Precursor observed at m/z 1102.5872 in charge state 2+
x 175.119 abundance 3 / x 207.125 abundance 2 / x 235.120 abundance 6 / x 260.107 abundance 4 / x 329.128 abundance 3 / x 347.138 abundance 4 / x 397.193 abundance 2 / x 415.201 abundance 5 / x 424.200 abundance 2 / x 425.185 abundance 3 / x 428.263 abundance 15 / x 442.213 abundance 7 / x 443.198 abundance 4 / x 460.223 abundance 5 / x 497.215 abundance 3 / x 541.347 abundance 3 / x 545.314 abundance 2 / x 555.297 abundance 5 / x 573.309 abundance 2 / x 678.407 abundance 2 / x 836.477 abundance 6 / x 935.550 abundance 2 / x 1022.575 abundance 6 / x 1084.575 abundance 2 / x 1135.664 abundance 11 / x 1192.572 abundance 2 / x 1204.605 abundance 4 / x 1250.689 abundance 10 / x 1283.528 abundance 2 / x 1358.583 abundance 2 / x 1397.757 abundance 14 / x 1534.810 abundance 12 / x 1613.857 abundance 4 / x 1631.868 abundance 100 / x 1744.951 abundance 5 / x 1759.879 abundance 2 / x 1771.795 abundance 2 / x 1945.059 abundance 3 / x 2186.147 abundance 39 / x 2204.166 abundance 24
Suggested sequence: QMSLLPHFDLSVGTHLPVGR (confident, 99%)
Modifications: none | Elemental formula: C99H158N28O27S | Bonds covered: 15 of 19 | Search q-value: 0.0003 | From protein: L-Lysine-8-amino-7-oxononanoate aminotransferase (bioK, A0ABY3ZE00) | Taxon: Streptomyces rimosus | Order not fixed by the main ion series: Q1-M2, G13-T14, P17-G19
Marked peaks: y(1) 175.119, internal PH-CO 207.125, internal PH 235.120, b(2) 260.107, b(3)-H2O 329.128, b(3) 347.138, y(4) 428.263, b(4)-H2O 442.213, b(4)-NH3 443.198, b(4) 460.223, internal PHFD 497.215, y(5) 541.347, a(5) 545.314, b(5)-H2O 555.297, b(5) 573.309, y(6) 678.407, y(8) 836.477, y(9) 935.550, y(10) 1022.575, y(11) 1135.664, y(12) 1250.689, y(13) 1397.757, y(14) 1534.810, y(15)-H2O 1613.857, y(15) 1631.868, y(16) 1744.951, b(16)-NH3 1759.879, y(18) 1945.059, parent 2204.166

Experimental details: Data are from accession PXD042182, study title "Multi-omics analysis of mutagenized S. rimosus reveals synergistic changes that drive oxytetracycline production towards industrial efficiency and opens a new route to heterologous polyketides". Biological source: Streptomyces rimosus subsp. rimosus. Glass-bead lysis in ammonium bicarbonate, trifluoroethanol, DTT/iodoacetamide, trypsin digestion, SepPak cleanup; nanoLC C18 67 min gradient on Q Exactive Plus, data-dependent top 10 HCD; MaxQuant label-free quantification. Enzyme used for proteolysis: trypsin. Multiply charged fragments may be listed at their singly charged m/z, since the data were charge-deconvoluted.